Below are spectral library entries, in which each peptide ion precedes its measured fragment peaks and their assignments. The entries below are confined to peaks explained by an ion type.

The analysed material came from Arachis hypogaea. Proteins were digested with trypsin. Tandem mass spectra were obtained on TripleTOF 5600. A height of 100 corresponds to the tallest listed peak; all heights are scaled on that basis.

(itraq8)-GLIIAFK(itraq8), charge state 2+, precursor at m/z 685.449
305.211 [56] = whole tag
447.322 [60] = a2+
451.311 [100] = y1+
475.321 [94] = b2+
588.396 [67] = b3+
598.383 [83] = y2+
669.431 [40] = y3+
701.479 [27] = b4+
772.519 [25] = b5+
782.510 [29] = y4+
895.587 [27] = y5+
919.596 [37] = b6+
Certainty: 0.95

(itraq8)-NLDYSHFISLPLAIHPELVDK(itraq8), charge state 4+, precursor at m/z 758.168
110.068 [100] = imm H
136.073 [37] = imm Y
282.178 [18] = internal PLA
305.213 [29] = whole tag
419.251 [19] = b1+
451.325 [47] = y1+
532.335 [23] = b2+
647.365 [47] = b3+
665.412 [13] = y3+
691.360 [20] = b9++
810.424 [28] = b4+
879.438 [28] = b5-H2O+
879.482 [14] = b13-H2O++
897.452 [30] = b5+
907.522 [11] = y5+
1004.589 [20] = y6+
1016.516 [18] = b6-H2O+
1034.516 [33] = b6+
1181.593 [36] = b7+
1363.703 [20] = b9-H2O+
1476.792 [16] = b10-H2O+
Certainty: 0.99